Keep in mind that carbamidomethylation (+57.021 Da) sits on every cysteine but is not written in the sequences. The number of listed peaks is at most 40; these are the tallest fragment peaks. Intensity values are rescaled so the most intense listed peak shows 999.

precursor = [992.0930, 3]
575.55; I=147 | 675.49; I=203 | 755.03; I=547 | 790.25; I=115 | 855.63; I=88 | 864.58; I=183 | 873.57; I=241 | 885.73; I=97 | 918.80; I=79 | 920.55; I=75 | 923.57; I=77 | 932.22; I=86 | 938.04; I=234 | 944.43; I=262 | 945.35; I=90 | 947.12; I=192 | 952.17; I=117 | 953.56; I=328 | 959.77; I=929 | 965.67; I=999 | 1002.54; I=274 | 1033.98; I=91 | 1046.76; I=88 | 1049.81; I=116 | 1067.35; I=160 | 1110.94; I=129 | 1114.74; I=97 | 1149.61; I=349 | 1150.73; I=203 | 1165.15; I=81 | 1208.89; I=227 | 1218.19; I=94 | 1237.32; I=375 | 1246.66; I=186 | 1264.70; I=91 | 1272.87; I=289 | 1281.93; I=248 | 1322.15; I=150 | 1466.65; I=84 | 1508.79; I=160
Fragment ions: none made
Best candidate: none found
Observed mass: 2973.257 Da

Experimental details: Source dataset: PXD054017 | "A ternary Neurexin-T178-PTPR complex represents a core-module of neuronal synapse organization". The study's record names Mus musculus and Rattus norvegicus. Sample conditions: material: brain membrane fraction; treatment: affinity purification with anti-XKR6; method: Orbitrap Elite, CID top10. Digestion of the proteins employed trypsin. Low-resolution MS/MS; allow 0.5 m/z on fragment masses.